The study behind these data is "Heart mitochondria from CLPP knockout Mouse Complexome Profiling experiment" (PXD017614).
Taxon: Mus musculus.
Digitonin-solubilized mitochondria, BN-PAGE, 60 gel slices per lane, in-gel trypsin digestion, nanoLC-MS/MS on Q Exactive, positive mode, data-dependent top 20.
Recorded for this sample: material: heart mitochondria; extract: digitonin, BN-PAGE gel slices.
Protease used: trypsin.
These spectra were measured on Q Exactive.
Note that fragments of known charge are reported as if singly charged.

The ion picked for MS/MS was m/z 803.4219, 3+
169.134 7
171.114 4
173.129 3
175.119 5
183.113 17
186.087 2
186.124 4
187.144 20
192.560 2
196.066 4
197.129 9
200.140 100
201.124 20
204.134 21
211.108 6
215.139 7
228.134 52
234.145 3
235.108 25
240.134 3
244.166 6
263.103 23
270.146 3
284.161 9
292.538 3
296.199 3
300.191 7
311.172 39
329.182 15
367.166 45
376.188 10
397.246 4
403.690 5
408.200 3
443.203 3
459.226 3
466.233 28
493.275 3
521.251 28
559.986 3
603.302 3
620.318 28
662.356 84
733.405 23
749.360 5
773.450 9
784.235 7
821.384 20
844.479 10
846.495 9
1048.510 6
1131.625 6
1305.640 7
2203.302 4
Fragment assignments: [(200.140, "a2"), (662.356, "y6"), (228.134, "b2"), (367.166, "y3"), (311.172, "b3-H2O"), (466.233, "y4"), (204.134, "y2"), (201.124, "LS internal"), (187.144, "IT-CO internal"), (183.113, "LS-H2O internal"), (329.182, "b3"), (197.129, "PV internal"), (215.139, "IT internal"), (169.134, "PV-CO internal"), (300.191, "SLV internal"), (211.108, "b2-NH3"), (186.124, "y2-H2O"), (171.114, "VA internal"), (459.226, "PVVM(+31.99) internal"), (296.199, "PVV internal"), (173.129, "LS-CO internal"), (186.087, "AN internal")]
Top hit: NITLSLVANPSHLEAADPVVM(+31.99)GK
Conf.: 0.35
Not ruled out: none in contention